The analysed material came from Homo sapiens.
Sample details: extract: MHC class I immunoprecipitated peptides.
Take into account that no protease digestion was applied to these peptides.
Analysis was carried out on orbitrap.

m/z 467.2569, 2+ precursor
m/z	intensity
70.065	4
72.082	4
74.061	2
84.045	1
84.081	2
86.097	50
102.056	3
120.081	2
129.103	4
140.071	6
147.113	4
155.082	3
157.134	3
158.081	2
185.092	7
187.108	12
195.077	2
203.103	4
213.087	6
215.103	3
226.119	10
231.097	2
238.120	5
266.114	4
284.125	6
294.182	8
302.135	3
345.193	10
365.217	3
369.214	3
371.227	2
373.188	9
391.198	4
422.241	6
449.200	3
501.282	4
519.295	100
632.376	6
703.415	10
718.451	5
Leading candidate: ETALPGAFK
Match confidence: 99%
Chemical formula: C43H68N10O13 | Explained intensity: 76% | Backbone bonds with an ion: 7 of 8 | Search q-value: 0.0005 | Protein's organism: Homo sapiens | Measured neutral mass: 932.499 Da | Order taken from the database: E1-T2
Labelled peaks:
| m/z | ion |
|---|---|
| 70.065 | imm(P) |
| 74.061 | imm(T) |
| 84.045 | imm(E-H2O) |
| 84.081 | imm(K-NH3) |
| 86.097 | imm(L/I) |
| 102.056 | a1 |
| 120.081 | imm(F) |
| 129.103 | y1-H2O |
| 147.113 | y1 |
| 155.082 | internal PG |
| 203.103 | a2 |
| 213.087 | b2-H2O |
| 226.119 | internal PGA |
| 231.097 | b2 |
| 284.125 | b3-H2O |
| 294.182 | y2 |
| 302.135 | b3 |
| 365.217 | y3 |
| 373.188 | internal PGAF |
| 422.241 | y4 |
| 519.295 | y5 |
| 632.376 | y6 |
| 703.415 | y7 |